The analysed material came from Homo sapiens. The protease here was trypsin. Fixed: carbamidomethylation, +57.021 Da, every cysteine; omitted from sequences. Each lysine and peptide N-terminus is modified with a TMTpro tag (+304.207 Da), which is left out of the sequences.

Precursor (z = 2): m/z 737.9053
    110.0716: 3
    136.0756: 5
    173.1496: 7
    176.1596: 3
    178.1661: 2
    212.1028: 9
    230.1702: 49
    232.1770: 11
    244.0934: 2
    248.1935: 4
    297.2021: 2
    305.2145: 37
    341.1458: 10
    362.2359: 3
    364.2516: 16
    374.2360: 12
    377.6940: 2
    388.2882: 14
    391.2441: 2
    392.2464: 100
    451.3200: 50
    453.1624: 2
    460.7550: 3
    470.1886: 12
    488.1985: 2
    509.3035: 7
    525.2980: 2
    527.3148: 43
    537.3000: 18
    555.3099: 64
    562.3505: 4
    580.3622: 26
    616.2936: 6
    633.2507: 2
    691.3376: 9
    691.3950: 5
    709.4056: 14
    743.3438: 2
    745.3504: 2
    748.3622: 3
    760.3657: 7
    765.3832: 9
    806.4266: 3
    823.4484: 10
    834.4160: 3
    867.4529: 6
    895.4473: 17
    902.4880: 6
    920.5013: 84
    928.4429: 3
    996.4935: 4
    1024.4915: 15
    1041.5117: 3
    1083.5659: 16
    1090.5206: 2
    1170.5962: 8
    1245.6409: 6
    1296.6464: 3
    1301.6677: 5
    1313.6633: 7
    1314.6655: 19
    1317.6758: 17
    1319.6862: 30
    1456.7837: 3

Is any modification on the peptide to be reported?
No reportable modification.

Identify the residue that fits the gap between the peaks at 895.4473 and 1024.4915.
A gap of 129.0442 fits glutamate (E), residue mass 129.0426.

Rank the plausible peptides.
SYPNEEK (confidence 0.99)

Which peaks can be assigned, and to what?
451.3200 y1 +K | 580.3622 y2 +E | 709.4056 y3 +E | 823.4484 y4 +N | 920.5013 y5 +P | 460.7550 y5²⁺ | 1083.5659 y6 +Y | 392.2464 b1 +S | 555.3099 b2 +Y | 895.4473 b5 +PNE | 1024.4915 b6 +E | 562.3505 y2-H2O | 691.3950 y3-H2O | 806.4266 y4-NH3 | 902.4880 y5-H2O | 537.3000 b2-H2O | 364.2516 a1 | 527.3148 a2 | 867.4529 a5 | 996.4935 a6 | 212.1028 int. PN | 244.0934 int. NE | 341.1458 int. PNE | 470.1886 int. PNEE | 136.0756 Y immonium | 305.2145 tag ion